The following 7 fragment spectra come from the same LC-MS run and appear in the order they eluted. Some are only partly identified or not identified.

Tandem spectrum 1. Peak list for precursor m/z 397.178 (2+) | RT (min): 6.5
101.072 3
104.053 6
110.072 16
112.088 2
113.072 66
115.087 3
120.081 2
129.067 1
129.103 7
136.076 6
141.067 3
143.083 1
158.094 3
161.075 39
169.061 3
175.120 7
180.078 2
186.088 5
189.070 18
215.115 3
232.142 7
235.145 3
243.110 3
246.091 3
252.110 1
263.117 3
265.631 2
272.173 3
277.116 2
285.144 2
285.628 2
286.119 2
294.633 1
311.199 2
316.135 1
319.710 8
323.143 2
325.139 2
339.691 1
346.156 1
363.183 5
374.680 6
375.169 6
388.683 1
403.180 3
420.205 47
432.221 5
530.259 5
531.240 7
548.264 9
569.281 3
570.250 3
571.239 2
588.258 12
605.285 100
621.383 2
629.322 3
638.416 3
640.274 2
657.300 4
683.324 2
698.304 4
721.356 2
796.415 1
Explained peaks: none
Rank 1: no confident match

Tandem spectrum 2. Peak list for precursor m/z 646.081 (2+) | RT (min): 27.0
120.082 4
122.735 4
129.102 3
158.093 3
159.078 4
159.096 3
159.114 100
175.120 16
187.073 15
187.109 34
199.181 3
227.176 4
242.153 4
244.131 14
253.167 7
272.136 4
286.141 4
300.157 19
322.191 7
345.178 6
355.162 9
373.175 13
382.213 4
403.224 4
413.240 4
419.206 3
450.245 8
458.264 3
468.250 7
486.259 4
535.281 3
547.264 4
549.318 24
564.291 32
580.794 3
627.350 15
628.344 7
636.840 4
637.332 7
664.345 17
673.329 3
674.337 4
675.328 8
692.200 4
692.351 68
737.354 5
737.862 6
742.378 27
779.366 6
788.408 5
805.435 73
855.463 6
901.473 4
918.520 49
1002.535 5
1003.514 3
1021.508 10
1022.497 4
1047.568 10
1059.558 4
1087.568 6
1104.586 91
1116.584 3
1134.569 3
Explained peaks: none
Rank 1: no peptide assigned
A peptide near this m/z would explain some peaks: SVGELLQNQFR [z=2] - 175.120 is y1; 187.109 is b2; 244.131 is b3; 450.245 is y3; 486.259 is b5; 564.291 is y4; 692.351 is y5; 805.435 is y6; 918.520 is y7; 1104.586 is y9

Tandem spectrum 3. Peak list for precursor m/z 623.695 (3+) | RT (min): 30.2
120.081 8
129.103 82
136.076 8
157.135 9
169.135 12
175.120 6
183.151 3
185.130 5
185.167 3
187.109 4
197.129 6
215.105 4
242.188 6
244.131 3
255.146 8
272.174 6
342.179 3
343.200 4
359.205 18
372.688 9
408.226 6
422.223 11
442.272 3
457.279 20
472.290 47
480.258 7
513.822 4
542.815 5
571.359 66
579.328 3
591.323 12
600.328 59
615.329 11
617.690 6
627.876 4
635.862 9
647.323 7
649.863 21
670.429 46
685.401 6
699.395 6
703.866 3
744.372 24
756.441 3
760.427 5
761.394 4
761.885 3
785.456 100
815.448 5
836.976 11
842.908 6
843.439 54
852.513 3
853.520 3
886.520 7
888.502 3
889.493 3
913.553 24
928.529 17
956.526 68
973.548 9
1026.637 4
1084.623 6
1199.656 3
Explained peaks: none
Rank 1: unidentified

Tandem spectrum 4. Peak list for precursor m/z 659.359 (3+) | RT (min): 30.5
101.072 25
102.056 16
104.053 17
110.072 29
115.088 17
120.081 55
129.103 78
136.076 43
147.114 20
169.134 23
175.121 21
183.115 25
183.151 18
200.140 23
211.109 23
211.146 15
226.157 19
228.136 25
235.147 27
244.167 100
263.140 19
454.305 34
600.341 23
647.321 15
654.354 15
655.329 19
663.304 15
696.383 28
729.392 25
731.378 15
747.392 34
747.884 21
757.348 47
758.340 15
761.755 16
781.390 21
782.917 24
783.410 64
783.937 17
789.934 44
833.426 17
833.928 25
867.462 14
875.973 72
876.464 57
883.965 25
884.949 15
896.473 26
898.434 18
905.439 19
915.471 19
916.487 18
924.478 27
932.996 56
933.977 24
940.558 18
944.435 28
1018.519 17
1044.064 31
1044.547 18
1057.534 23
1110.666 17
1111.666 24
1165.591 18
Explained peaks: none
Rank 1: none found

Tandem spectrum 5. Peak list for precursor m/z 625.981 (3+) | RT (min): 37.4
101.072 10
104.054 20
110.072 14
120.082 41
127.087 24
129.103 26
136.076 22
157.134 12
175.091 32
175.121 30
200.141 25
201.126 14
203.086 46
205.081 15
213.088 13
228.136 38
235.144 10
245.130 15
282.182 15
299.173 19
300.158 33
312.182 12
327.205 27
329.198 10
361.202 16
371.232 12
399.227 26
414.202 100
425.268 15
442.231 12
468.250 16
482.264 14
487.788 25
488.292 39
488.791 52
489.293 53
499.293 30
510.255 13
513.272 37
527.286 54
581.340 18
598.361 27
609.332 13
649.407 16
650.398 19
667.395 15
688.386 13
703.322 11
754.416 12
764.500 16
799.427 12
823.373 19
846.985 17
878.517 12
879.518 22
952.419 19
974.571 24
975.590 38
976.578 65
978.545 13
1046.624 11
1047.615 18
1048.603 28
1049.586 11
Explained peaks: none
Rank 1: unassigned

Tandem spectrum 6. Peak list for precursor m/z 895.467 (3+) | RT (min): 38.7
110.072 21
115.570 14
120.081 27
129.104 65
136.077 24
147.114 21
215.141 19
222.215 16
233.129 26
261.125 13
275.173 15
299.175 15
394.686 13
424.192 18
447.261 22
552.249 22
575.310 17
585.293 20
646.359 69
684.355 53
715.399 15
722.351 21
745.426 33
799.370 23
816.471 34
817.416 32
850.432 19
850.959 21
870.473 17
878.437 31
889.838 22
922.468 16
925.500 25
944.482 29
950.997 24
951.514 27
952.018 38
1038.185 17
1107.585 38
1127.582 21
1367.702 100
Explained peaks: none
Rank 1: none found

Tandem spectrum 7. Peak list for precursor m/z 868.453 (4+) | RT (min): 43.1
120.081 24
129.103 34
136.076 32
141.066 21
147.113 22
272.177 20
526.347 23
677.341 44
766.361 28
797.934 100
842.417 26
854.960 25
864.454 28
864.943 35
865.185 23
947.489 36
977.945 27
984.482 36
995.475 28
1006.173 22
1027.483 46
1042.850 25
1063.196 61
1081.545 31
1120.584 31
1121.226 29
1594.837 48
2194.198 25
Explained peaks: none
Rank 1: none found

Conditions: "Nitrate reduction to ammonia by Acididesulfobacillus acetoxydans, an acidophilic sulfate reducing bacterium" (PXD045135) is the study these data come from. The analysed material came from Acididesulfobacillus acetoxydans. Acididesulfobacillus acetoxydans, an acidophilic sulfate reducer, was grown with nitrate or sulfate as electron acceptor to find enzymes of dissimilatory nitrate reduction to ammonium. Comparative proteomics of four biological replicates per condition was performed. The peptides come from proteins digested with trypsin. MS2 spectra: HCD, acquired on Orbitrap Exploris 480.